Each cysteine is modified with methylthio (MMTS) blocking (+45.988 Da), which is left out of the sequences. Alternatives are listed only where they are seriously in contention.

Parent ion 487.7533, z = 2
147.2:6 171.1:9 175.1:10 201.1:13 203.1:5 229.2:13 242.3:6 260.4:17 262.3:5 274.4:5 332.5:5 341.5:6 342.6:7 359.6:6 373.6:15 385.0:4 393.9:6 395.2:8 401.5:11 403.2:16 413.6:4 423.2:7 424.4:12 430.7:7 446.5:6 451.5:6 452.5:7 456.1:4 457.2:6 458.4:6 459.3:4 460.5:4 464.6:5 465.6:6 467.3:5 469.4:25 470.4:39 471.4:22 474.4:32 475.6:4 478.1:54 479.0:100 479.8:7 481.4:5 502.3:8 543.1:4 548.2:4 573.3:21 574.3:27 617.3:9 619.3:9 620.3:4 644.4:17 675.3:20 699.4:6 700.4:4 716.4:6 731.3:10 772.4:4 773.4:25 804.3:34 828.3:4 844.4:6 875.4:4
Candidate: VAETPAMQK (confident, 99%)
Modified residues: none | Chemical formula: C41H71N11O14S | Explained intensity: 27% | Cleavages seen: 6 of 8 | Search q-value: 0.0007 | Species: Bemisia tabaci | Neutral mass: 973.492 Da | Order taken from the database: P5-M7
What each peak is:
147.2 y1
574.3 y5
675.3 y6
804.3 y7
875.4 y8
171.1 b2
700.4 b7
828.3 b8
479.0 p-H2O^2

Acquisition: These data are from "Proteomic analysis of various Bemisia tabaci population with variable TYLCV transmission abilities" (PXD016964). The sample was taken from Bemisia tabaci. Experimental condition: material: whole adult insects; medium: cotton seedlings. Digestion was done with trypsin. Instrument of acquisition: LTQ Orbitrap Velos. Fragment m/z values are accurate only to about 0.5.